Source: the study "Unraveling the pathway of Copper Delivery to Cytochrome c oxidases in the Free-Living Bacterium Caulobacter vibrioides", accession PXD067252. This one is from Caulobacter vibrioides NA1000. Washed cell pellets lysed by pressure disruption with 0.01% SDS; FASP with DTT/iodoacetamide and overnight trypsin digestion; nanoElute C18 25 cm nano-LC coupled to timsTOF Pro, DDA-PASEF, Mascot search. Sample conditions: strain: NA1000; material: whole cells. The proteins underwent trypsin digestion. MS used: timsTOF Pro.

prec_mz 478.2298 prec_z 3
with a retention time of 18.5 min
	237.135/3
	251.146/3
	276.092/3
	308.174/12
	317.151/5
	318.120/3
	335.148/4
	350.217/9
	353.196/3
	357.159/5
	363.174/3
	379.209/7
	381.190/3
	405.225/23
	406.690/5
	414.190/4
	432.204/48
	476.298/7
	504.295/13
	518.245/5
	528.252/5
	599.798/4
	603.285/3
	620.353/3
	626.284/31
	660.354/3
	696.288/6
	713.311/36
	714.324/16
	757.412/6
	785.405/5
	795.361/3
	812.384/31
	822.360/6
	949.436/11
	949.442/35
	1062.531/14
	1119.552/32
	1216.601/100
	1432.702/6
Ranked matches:
* DTPGIHVSGHPC[Carbamidomethyl]R: 99%
Modified residues: carbamidomethylation on C12
Chemical formula: C59H93N21O19S
Calculated mass: 1431.6677 Da
Intensity explained: 81%
Backbone bonds with an ion: 9 of 12
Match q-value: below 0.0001
From protein: Metal-dependent hydrolase (CCNA_02012, A0A0H3C8R5)
Location: 364-376
Species: Caulobacter vibrioides
Order not fixed by the main ion series: D1-T2, G9-H10, C12-R13
Fragment ions:
int(HV): 237.14
int(GIH): 308.17
y2-NH3: 318.12
y2: 335.15
int(IHV): 350.22
y6++: 357.16
int(HVSG): 381.19
int(PGIH): 405.23
y7++: 406.69
y3-H2O: 414.19
y3: 432.20
int(PGIHV): 504.30
y11-H2O++: 599.80
b6-H2O: 603.29
y5: 626.28
y6-NH3: 696.29
y6: 713.31
y7-NH3: 795.36
y7: 812.38
y8: 949.44
y9: 1062.53
y10: 1119.55
y11: 1216.60